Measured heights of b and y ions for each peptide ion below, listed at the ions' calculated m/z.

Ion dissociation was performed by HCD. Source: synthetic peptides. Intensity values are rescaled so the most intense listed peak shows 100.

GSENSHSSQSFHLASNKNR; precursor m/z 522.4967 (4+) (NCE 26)
1) moz 806.9006; rel_int 4; assignment y(14)++
2) moz 802.4530; rel_int 3; assignment y(7)
3) moz 738.3711; rel_int 12; assignment y(13)++
4) moz 694.8551; rel_int 5; assignment y(12)++
5) moz 689.3689; rel_int 6; assignment y(6)
6) moz 677.3193; rel_int 5; assignment y(18)+++
7) moz 651.3391; rel_int 6; assignment y(11)++
8) moz 648.3087; rel_int 100; assignment y(17)+++
9) moz 618.3318; rel_int 5; assignment y(5)
10) moz 605.2944; rel_int 63; assignment y(16)+++
11) moz 600.2750; rel_int 3; assignment b(17)+++
12) moz 587.3098; rel_int 17; assignment y(10)++
13) moz 567.2802; rel_int 21; assignment y(15)+++
14) moz 543.7938; rel_int 5; assignment y(9)++
15) moz 538.2695; rel_int 10; assignment y(14)+++
16) moz 492.5832; rel_int 2; assignment y(13)+++
17) moz 470.2596; rel_int 9; assignment y(8)++
18) moz 401.7301; rel_int 3; assignment y(7)++
19) moz 175.1190; rel_int 3; assignment y(1)
20) moz 145.0608; rel_int 16; assignment b(2)

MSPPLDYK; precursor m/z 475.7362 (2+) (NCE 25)
1) moz 819.4247; rel_int 18; assignment y(7)
2) moz 732.3926; rel_int 66; assignment y(6)
3) moz 641.2963; rel_int 1; assignment b(6)
4) moz 635.3399; rel_int 16; assignment y(5)
5) moz 538.2871; rel_int 1; assignment y(4)
6) moz 425.2031; rel_int 1; assignment y(3)
7) moz 410.2160; rel_int 3; assignment y(7)++
8) moz 366.7000; rel_int 100; assignment y(6)++
9) moz 318.1736; rel_int 2; assignment y(5)++
10) moz 310.1761; rel_int 20; assignment y(2)
11) moz 219.0798; rel_int 23; assignment b(2)
12) moz 147.1128; rel_int 1; assignment y(1)

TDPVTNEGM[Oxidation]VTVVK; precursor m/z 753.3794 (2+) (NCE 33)
1) moz 1289.6770; rel_int 17; assignment y(12)
2) moz 1192.6241; rel_int 20; assignment y(11)
3) moz 1093.5558; rel_int 100; assignment y(10)
4) moz 992.5081; rel_int 55; assignment y(9)
5) moz 961.3931; rel_int 9; assignment b(9)
6) moz 878.4652; rel_int 14; assignment y(8)
7) moz 757.3363; rel_int 11; assignment b(7)
8) moz 749.4226; rel_int 41; assignment y(7)
9) moz 645.3421; rel_int 92; assignment y(12)++
10) moz 545.3657; rel_int 14; assignment y(5)
11) moz 446.2973; rel_int 23; assignment y(4)
12) moz 413.2031; rel_int 23; assignment b(4)
13) moz 345.2496; rel_int 19; assignment y(3)
14) moz 314.1347; rel_int 33; assignment b(3)
15) moz 246.1812; rel_int 56; assignment y(2)
16) moz 217.0819; rel_int 33; assignment b(2)
17) moz 147.1128; rel_int 88; assignment y(1)

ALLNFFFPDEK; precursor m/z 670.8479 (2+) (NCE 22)
1) moz 1156.5674; rel_int 33; assignment y(9)
2) moz 1043.4833; rel_int 86; assignment y(8)
3) moz 929.4404; rel_int 48; assignment y(7)
4) moz 853.4607; rel_int 19; assignment b(7)
5) moz 782.3719; rel_int 100; assignment y(6)
6) moz 635.3035; rel_int 66; assignment y(5)
7) moz 578.7873; rel_int 68; assignment y(9)++
8) moz 559.3239; rel_int 31; assignment b(5)
9) moz 522.2453; rel_int 15; assignment y(8)++
10) moz 488.2351; rel_int 100; assignment y(4)
11) moz 412.2554; rel_int 25; assignment b(4)
12) moz 298.2125; rel_int 44; assignment b(3)
13) moz 276.1554; rel_int 15; assignment y(2)
14) moz 185.1284; rel_int 60; assignment b(2)
15) moz 147.1128; rel_int 15; assignment y(1)